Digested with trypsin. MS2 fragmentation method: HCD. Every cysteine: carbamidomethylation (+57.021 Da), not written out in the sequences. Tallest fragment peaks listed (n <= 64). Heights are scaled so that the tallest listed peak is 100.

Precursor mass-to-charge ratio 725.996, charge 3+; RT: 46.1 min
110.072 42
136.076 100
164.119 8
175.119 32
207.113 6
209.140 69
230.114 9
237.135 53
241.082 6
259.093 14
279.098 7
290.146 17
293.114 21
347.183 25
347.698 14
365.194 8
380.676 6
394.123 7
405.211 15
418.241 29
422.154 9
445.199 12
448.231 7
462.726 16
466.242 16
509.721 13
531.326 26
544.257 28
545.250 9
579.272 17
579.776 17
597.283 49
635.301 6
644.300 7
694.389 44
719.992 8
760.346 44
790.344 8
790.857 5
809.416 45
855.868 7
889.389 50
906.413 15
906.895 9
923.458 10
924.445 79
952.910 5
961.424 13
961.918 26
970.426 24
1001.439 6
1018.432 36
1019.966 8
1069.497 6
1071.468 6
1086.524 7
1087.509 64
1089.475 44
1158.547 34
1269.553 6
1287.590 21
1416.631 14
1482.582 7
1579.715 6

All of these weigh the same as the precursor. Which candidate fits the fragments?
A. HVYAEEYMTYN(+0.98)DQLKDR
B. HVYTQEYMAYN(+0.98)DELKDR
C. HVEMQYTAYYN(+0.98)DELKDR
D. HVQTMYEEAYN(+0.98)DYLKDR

D: HVQTMYEEAYN(+0.98)DYLKDR. Per candidate, the matched b and y ions number 8 for A, 8 for B, 12 for C and 34 for D.

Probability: 0.99
Interpreted peaks:
110.072 imm(H)
136.076 imm(Y)
175.119 y1
209.140 a2
230.114 internal-QT
237.135 b2
241.082 internal-EE-H2O
259.093 internal-EE
279.098 internal-YN(+0.98)
290.146 y2
293.114 internal-YE
347.183 b3-H2O
347.698 y5++
365.194 b3
380.676 b6++
394.123 internal-YN(+0.98)D
405.211 y6++
418.241 y3
422.154 internal-YEE
445.199 b7++
448.231 b4-H2O
462.726 y7++
466.242 b4
509.721 b8++
531.326 y4
544.257 y8++
579.272 b5-H2O
579.776 y9++
597.283 b5
644.300 y10++
694.389 y5
719.992 prec-H2O+++
760.346 b6
790.344 y12++
809.416 y6
855.868 y13++
889.389 b7
924.445 y7
961.424 y15-H2O++
961.918 y15-NH3++
970.426 y15++
1001.439 b16++
1018.432 b8
1019.966 y16++
1069.497 y8-H2O
1071.468 b9-H2O
1087.509 y8
1089.475 b9
1158.547 y9
1287.590 y10
1416.631 y11
1482.582 b12